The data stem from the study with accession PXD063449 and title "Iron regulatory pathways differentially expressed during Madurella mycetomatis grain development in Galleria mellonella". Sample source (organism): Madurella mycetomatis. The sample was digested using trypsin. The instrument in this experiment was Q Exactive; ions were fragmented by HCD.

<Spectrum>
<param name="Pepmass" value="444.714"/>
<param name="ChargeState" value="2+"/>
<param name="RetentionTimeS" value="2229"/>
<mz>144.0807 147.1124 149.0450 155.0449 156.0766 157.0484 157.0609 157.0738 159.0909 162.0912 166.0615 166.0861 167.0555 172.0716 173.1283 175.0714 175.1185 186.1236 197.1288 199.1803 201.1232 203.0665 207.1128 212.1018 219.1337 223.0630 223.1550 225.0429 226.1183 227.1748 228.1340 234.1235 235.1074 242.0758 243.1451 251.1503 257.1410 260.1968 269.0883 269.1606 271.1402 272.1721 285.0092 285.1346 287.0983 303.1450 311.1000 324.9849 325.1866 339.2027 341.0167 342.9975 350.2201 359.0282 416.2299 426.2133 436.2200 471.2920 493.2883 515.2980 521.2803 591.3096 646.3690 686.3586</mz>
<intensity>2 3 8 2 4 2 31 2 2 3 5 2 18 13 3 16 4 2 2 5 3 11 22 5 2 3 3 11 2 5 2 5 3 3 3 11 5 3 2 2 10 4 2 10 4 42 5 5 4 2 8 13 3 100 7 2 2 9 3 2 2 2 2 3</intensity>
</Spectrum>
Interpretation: SDGNVIHF
Match probability: 0.98
Calculated mass: 887.4137 Da; Explained intensity: 20%; Backbone bonds with an ion: 5 of 7; Species: Madurella mycetomatis; Measured neutral mass: 887.413 Da; Termini: one end was not made by the enzyme
Ions assigned: y1 at 166.0861; a2 at 175.0714; b2 at 203.0665; b3-H2O at 242.0758; y2-H2O at 285.1346; y2 at 303.1450; y3 at 416.2299; y4 at 515.2980; y6 at 686.3586